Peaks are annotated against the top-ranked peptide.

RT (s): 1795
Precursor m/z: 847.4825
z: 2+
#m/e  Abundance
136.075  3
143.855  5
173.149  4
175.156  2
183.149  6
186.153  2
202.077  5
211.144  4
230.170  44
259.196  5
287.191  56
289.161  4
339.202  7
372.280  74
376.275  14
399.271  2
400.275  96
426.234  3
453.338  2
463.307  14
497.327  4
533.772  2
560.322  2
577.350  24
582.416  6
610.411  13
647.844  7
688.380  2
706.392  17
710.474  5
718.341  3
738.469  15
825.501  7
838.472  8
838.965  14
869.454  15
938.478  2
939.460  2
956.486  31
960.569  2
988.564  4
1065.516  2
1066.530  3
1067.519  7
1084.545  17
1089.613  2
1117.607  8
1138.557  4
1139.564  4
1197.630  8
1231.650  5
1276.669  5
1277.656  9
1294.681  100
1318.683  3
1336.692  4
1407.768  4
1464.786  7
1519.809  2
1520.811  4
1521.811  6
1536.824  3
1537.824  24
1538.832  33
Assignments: 376.275 = y1; 463.307 = y2; 577.350 = y3; 706.392 = y4; 869.454 = y5; 956.486 = y6; 1084.545 = y7; 1197.630 = y8; 1294.681 = y9; 647.844 = y9^2; 1407.768 = y10; 287.191 = b1; 400.275 = b2; 497.327 = b3; 610.411 = b4; 738.469 = b5; 825.501 = b6; 988.564 = b7; 1117.607 = b8; 1231.650 = b9; 1318.683 = b10; 560.322 = y3-17; 688.380 = y4-18; 938.478 = y6-18; 939.460 = y6-17; 1066.530 = y7-18; 1067.519 = y7-17; 533.772 = y7-18^2; 1276.669 = y9-18; 1277.656 = y9-17; 259.196 = a1; 372.280 = a2; 582.416 = a4; 710.474 = a5; 960.569 = a7; 1089.613 = a8; 838.472 = precursor-18^2; 838.965 = precursor-17^2; 183.149 = internal-IP-28; 211.144 = internal-IP; 339.202 = internal-PLQ; 426.234 = internal-PLQS; 718.341 = internal-PLQSYE; 136.075 = imm Y; 230.170 = tag ion
Rank 1: [TMT6plex]-GIPLQSYENSK[TMT6plex]
ID confidence: confident
Modified residues: a TMT 6/10/11-plex tag on the N-terminus and a TMT 6/10/11-plex tag on K11
Elemental formula: C70[13C]8H126N16[15N]2O23
Precursor error: +3.1 ppm
Explained intensity: 85%
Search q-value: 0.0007
Residues the ladder does not order: none

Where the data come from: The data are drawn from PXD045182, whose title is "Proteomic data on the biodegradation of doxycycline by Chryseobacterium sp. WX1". Sample from Chryseobacterium sp. P567. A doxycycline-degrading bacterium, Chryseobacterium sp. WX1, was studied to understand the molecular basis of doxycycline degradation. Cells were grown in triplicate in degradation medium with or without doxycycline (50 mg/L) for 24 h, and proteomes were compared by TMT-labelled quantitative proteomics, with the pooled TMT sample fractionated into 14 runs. Sample conditions: strain: WX1; material: cells; time: 24 h; medium: doxycycline degradation medium. The digestion used trypsin. Data were collected with HCD fragmentation on Orbitrap Exploris 480.